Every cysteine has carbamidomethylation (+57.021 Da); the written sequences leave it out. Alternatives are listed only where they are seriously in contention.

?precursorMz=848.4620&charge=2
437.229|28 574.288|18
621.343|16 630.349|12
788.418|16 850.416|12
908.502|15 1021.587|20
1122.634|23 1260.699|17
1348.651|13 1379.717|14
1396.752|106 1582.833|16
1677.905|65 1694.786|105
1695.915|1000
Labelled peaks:
908.502 y7
1021.587 y8 +L
1122.634 y9 +T
630.349 y10^2+ +H
1396.752 y11 +H
1582.833 y12 +W
437.229 b3 +LWH
574.288 b4 +H
788.418 b6 +TL
621.343 y10-18^2+
1379.717 y11-17
1695.915 p
Ranked matches:
#1 LWHHTLQVHQQLR	0.99
Calculated mass: 1694.9117 Da
Precursor mass error: -1.4 ppm
Bonds covered: 6 of 12
Protein match: tRNA-dihydrouridine(16/17) synthase [NAD(P)(+)]-like (Dus1l, Q8C2P3)
Protein positions: 277-289
Species: Mus musculus
Residues whose order the peaks leave open: Q7-R13

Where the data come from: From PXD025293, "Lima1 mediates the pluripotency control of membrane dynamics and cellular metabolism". The sample material stems from Mus musculus. Sample conditions: treatment: proximity-dependent biotinylation of Lima1 interactors; extract: anti-biotin antibody enrichment of biotinylated peptides. Digestion was done with trypsin. The spectra were recorded on timsTOF Pro. Where isotope peaks gave a fragment's charge, it was converted to its singly charged m/z.